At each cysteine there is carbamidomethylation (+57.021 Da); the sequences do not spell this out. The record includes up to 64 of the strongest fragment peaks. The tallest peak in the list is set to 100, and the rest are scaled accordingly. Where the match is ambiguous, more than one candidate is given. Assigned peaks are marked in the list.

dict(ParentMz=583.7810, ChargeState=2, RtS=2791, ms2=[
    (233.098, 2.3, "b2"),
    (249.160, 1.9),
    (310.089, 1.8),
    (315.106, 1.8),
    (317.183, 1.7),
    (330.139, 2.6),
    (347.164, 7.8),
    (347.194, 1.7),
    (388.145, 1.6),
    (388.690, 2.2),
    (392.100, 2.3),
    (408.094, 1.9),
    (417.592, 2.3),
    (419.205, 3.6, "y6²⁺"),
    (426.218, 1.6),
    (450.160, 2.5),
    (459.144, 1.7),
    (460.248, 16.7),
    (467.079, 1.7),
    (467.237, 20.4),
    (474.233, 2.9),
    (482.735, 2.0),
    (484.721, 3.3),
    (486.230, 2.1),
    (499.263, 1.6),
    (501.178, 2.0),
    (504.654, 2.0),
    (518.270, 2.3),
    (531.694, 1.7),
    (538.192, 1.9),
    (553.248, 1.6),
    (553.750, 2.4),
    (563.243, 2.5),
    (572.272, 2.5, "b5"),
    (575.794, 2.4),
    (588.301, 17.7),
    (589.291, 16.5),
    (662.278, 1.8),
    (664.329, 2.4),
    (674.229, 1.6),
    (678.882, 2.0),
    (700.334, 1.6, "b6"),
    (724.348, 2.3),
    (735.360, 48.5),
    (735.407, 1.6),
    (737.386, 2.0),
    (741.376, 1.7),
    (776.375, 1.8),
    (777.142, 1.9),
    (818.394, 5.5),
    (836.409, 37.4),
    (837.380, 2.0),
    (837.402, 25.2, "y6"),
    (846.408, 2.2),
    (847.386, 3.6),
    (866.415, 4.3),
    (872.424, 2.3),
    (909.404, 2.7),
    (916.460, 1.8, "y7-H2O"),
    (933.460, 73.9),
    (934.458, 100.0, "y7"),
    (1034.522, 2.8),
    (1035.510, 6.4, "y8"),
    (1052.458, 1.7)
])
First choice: MTPLEQYER - 0.55; or MTPTFQLGDR as its M+1 isotope - 0.15
Different peptides fit this precursor.
Measured neutral mass: 1165.547 Da

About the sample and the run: organism=Bos taurus. The digesting enzyme was trypsin. Measurements were performed with timsTOF Pro as the instrument.